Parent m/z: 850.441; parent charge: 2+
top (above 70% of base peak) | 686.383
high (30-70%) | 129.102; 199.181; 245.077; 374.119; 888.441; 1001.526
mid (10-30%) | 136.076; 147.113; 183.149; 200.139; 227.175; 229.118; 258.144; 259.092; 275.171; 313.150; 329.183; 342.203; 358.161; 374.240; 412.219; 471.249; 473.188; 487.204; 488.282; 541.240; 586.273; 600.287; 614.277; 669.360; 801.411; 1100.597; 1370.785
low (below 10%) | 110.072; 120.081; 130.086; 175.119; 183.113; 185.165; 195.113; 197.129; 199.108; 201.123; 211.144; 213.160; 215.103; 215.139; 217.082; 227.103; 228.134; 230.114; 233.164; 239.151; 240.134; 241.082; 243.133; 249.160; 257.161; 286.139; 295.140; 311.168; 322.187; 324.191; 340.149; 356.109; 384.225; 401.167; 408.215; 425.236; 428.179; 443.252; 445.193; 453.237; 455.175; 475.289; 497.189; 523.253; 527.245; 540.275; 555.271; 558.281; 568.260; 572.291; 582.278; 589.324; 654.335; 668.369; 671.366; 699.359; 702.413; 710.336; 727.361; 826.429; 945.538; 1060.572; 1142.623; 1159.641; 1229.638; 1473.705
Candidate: LIDEEVLSDPTNVQK
Match confidence: confident, 99%
Other candidates: none
Modifications: none
Monoisotopic mass: 1698.8676 Da
Share of listed intensity explained: 74%
Source protein: SFRICE_014828 (LOC118280324, A0A2H1V4P5)
Organism: Spodoptera frugiperda
Peaks accounted for: 129.102 [y1-H2O]; 130.086 [y1-NH3]; 147.113 [y1]; 183.113 [int(LS-H2O)]; 185.165 [int(VL-CO)]; 199.108 [int(PT)]; 199.181 [a2]; 200.139 [int(VQ-CO)]; 201.123 [int(LS)]; 213.160 [int(VL)]; 217.082 [int(DE-CO)]; 227.175 [b2]; 228.134 [int(VQ)]; 229.118 [int(ID)]; 241.082 [int(EE-H2O)]; 245.077 [int(DE)]; 257.161 [y2-H2O]; 258.144 [y2-NH3]; 259.092 [int(EE)]; 275.171 [y2]; 295.140 [int(PTN-H2O)]; 313.150 [int(PTN)]; 324.191 [b3-H2O]; 340.149 [int(IDE-H2O)]; 342.203 [b3]; 356.109 [int(DEE-H2O)]; 358.161 [int(IDE)]; 374.119 [int(DEE)]; 374.240 [y3]; 401.167 [int(SDPT)]; 412.219 [int(PTNV)]; 428.179 [int(DPTN)]; 443.252 [a4]; 453.237 [b4-H2O]; 471.249 [b4]; 473.188 [int(DEEV)]; 487.204 [int(IDEE)]; 488.282 [y4]; 540.275 [int(PTNVQ)]; 572.291 [a5]; 582.278 [b5-H2O]; 600.287 [b5]; 668.369 [y6-H2O]; 669.360 [y6-NH3]; 671.366 [a6]; 686.383 [y6]; 699.359 [b6]; 801.411 [y7]; 888.441 [y8]; 1001.526 [y9]; 1100.597 [y10]; 1229.638 [y11]; 1473.705 [y13]

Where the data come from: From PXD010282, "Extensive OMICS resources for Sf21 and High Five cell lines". The study's record names Spodoptera frugiperda and Trichoplusia ni. The sample: strain: Sf21; material: cells; extract: tryptic peptides, high pH reversed-phase prefractionated; method: MaxQuant Andromeda peak list, HCD FTMS. enzyme=trypsin. Multiply charged fragments may be listed at their singly charged m/z, since the data were charge-deconvoluted.